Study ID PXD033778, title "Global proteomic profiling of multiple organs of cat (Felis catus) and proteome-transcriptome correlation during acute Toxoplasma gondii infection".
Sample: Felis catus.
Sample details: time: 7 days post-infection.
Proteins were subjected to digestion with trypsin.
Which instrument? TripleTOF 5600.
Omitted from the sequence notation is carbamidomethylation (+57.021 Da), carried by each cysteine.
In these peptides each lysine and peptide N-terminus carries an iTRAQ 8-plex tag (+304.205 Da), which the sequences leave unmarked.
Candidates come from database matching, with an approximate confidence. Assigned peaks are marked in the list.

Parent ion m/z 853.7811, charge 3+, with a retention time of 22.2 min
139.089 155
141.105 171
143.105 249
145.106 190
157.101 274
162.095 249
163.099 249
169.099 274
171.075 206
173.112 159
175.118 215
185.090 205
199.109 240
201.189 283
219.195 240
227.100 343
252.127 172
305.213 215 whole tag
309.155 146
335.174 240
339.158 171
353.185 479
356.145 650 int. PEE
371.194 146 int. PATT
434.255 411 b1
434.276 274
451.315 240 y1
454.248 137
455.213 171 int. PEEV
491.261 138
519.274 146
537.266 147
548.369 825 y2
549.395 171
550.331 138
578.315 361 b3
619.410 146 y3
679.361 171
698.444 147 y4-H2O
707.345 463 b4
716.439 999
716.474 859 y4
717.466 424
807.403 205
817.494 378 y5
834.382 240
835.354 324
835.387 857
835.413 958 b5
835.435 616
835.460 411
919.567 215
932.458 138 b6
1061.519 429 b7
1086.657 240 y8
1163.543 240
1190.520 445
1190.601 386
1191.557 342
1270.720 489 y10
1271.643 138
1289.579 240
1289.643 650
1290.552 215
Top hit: EGSEQPEEVPSPATTPAPK (prob. 0.99)
Calculated mass: 2558.3325 Da; Precursor mass error: -4.3 ppm; Explained intensity: 36%; Source protein: BAT2 N-terminal domain-containing protein (PRRC2A, A0ABI7ZDB4); Taxon: Felis catus; Measured neutral mass: 2558.321 Da; Residues whose order the peaks leave open: G2-S3, E8-V9, P10-S11, P12-T14